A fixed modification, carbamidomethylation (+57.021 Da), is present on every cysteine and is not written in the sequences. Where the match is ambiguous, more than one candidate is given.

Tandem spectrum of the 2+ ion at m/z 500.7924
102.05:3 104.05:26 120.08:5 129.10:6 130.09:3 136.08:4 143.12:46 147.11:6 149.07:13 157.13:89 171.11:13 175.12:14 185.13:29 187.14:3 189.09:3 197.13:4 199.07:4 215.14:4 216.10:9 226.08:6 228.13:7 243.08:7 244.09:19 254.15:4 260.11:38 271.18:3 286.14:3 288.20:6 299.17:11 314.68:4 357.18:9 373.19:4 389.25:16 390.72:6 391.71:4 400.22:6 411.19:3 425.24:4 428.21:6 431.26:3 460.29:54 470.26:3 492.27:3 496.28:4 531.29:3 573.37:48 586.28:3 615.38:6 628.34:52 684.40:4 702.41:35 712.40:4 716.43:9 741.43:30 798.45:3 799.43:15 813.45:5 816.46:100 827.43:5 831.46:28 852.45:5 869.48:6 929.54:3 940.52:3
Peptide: ALNELATLR
Posterior probability: 0.99
Calculated mass: 999.5713 Da; Precursor error: -1.0 ppm; Bond coverage: 8 of 8; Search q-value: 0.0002; Protein match: L-glyceraldehyde 3-phosphate reductase (DWX27_13705, A0A3E4KWL0); Position in protein: 269-277; Taxon: Bacteroides intestinalis
What each peak is:
175.12 y1
288.20 y2
389.25 y3
460.29 y4
573.37 y5
702.41 y6
816.46 y7
929.54 y8
185.13 b2
299.17 b3
428.21 b4
684.40 y6-H2O
798.45 y7-H2O
799.43 y7-NH3
400.22 y7-NH3(2+)
411.19 b4-NH3
157.13 a2
271.18 a3
492.27 precursor-NH3(2+)
187.14 int. TL-CO
197.13 int. TL-H2O
215.14 int. TL
216.10 int. NE-CO
226.08 int. NE-H2O
228.13 int. LN
244.09 int. NE
357.18 int. LNE
102.05 E immonium
Further peaks fit a co-eluting peptide: GIDTLANAVK/2 at m/z 501.28, with y1 147.11, b2 171.11, b3 286.14, y4 431.26, y6 615.38, y7 716.43, y8 831.46

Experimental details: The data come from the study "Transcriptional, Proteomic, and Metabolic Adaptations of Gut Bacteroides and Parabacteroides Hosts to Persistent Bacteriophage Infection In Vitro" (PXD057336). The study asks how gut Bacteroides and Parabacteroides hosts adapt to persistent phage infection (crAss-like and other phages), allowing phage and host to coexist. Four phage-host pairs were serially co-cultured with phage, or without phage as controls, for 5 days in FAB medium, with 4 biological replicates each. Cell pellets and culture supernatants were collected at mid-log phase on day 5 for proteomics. enzyme=trypsin. Which instrument and fragmentation? Orbitrap Exploris 480 and HCD.